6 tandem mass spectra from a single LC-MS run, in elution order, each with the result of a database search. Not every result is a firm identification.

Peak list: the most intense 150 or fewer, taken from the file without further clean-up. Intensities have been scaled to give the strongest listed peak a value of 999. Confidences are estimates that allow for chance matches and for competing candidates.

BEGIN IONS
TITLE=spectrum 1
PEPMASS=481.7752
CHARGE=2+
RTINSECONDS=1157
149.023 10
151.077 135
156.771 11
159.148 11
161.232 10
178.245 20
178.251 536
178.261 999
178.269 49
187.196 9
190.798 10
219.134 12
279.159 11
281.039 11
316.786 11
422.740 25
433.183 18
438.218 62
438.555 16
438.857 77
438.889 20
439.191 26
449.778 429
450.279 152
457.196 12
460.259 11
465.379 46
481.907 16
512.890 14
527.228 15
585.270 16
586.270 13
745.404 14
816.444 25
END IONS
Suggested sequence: unassigned
Measured neutral mass: 961.536 Da

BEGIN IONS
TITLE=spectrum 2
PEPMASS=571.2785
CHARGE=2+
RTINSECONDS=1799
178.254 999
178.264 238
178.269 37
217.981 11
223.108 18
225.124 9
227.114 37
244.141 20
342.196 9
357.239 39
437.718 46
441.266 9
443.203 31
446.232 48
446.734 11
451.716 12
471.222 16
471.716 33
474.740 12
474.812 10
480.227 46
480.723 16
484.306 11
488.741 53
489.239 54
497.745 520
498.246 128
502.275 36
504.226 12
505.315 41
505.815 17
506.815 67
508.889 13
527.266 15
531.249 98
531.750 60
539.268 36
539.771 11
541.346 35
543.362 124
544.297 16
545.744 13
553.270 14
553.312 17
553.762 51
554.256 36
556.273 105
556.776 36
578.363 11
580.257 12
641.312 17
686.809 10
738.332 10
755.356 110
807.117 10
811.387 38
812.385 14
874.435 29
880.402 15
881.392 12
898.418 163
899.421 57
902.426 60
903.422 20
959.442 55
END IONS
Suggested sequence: not identified
Measured neutral mass: 1140.542 Da

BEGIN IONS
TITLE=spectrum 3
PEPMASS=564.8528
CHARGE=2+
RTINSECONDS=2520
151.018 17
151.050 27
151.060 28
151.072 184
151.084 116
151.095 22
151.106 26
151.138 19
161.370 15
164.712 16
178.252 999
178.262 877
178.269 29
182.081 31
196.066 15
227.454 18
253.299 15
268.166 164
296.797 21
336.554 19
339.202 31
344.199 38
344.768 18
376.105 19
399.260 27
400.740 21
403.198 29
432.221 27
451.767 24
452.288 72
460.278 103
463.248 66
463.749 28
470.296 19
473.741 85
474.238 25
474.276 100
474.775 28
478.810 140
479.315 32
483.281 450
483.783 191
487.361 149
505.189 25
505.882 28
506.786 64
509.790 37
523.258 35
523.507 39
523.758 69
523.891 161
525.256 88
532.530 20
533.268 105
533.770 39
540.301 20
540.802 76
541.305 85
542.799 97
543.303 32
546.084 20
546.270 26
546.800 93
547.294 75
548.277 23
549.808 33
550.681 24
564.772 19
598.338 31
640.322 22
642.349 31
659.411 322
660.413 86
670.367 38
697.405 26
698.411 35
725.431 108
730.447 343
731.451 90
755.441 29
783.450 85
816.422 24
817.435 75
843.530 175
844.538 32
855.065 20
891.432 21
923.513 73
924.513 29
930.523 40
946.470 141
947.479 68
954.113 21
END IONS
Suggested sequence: ATILAGDIKVK
Confidence: fairly high, 95%
Formula: C51H93N13O15 | Precursor error: -0.3 ppm | Bond coverage: 5 of 10 | Measured neutral mass: 1127.691 Da | Order not fixed by the main ion series: A1-T2, G6-D7, I8-K11
Fragment annotation: 730.447 = y7, 659.411 = y6, 843.530 = y8, 268.166 = b3-H2O, 487.361 = y4, 478.810 = y9++, 731.451 = y7 isotope, 660.413 = y6 isotope, 452.288 = b5-H2O, 844.538 = y8 isotope, 479.315 = y9++ isotope, 642.349 = b7, 399.260 = b4, 470.296 = b5

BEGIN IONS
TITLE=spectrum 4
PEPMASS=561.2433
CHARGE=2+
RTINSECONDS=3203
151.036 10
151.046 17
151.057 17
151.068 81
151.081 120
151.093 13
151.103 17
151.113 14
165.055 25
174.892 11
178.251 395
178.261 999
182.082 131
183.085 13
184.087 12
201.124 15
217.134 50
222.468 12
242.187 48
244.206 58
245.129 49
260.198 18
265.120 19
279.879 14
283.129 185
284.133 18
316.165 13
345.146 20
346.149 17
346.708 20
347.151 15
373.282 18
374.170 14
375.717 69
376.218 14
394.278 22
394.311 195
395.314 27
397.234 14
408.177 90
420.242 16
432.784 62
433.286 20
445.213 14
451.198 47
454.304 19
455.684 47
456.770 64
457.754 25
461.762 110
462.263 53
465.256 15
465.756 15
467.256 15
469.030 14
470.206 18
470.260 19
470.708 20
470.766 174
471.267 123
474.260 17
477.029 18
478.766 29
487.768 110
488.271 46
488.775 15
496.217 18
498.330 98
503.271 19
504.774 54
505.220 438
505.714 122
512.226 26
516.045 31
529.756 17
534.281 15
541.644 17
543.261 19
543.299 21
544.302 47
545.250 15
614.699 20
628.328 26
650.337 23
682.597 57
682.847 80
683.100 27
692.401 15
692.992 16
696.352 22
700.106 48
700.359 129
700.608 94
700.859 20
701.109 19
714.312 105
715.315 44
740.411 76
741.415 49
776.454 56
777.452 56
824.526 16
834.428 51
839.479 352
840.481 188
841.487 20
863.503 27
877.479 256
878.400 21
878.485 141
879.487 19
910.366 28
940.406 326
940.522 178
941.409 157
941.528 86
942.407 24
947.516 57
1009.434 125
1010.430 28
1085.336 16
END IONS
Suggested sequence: FPAEGPDPEY
Confidence: fairly high, 90%
Formula: C52H68N10O18 | Precursor error: +0.7 ppm | Bond coverage: 5 of 9 | Measured neutral mass: 1120.472 Da | Order not fixed by the main ion series: F1-P2, G5-D7, P8-E9
Fragment annotation: 940.406 = b9, 941.409 = b9 isotope, 182.082 = y1, 714.312 = b7, 408.177 = y3, 217.134 = a2, 245.129 = b2, 715.315 = b7 isotope, 942.407 = b9 2nd isotope, 445.213 = b4, 316.165 = b3, 183.085 = y1 isotope

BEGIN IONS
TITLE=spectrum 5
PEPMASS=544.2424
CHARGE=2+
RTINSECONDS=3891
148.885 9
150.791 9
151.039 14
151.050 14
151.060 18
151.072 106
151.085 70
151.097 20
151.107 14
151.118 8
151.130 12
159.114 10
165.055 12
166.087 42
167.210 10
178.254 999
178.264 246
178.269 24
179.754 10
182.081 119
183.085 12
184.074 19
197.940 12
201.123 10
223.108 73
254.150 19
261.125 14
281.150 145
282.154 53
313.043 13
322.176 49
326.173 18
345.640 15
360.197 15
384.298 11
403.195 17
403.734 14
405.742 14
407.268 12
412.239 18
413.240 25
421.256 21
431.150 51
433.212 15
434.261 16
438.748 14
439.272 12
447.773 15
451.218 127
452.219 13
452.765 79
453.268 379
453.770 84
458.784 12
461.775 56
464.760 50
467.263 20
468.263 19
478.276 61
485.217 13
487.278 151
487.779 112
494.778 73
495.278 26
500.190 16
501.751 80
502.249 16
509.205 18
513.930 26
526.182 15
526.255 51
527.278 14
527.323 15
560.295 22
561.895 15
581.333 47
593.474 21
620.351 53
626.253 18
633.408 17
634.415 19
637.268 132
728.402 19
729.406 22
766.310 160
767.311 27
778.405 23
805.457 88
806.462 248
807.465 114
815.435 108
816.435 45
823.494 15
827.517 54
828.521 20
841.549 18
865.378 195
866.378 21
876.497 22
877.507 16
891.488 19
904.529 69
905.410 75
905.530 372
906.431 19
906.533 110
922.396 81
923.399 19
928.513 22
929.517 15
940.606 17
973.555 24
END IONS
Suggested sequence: VFDM[Oxidation]GAEVGF
Confidence: high, 99%
Formula: C49H70N10O16S | Precursor error: +1.0 ppm | Bond coverage: 5 of 9 | Measured neutral mass: 1086.470 Da | Order not fixed by the main ion series: V1-M4, G5-A6
Fragment annotation: 865.378 = b8, 766.310 = b7, 637.268 = b6, 451.218 = y4, 922.396 = b9, 223.108 = y2, 322.176 = y3, 166.087 = y1, 767.311 = b7 isotope, 866.378 = b8 isotope, 923.399 = b9 isotope, 509.205 = b4, 433.212 = y4-H2O, 452.219 = y4 isotope

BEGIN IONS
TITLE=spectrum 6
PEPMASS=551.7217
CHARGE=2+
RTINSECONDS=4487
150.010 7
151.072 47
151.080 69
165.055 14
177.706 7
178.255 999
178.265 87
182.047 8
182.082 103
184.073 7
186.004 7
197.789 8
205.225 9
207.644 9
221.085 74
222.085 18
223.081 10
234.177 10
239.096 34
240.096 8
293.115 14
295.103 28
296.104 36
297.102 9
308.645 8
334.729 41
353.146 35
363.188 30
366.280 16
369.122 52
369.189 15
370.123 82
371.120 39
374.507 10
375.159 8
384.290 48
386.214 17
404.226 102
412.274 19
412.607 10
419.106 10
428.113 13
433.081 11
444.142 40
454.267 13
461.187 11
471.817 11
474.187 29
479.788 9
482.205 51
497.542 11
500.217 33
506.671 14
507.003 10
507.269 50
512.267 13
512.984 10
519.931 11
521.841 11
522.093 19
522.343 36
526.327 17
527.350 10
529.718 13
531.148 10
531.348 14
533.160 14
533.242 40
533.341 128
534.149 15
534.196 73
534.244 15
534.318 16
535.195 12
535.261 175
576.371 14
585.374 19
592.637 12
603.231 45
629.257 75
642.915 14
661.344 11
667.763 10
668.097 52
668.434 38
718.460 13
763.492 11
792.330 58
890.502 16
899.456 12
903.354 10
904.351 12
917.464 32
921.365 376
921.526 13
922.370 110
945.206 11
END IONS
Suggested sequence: [Gln->pyro-Glu]-QPGSFEYEY
Confidence: high, 99%
Formula: C52H63N9O18 | Precursor error: -0.2 ppm | Bond coverage: 5 of 8 | Measured neutral mass: 1101.429 Da | Order not fixed by the main ion series: Q1-S4
Fragment annotation: 921.365 = b8, 922.370 = b8 isotope, 182.082 = y1, 629.257 = b6, 792.330 = b7, 482.205 = b5-H2O, 603.231 = y4, 353.146 = b4, 500.217 = b5, 474.187 = y3, 293.115 = y2-H2O, 904.351 = b8-NH3, 903.354 = b8-H2O

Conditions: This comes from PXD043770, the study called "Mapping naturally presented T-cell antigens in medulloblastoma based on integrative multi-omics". Species: Homo sapiens. Sample details: material: brain tumor tissue; clinical group: medulloblastoma; extract: HLA class I immunoprecipitation (W6/32). Keep in mind that nobody digested this sample with a protease before measuring it. The measurements used Orbitrap Fusion Lumos as the mass spectrometer and CID for fragmentation.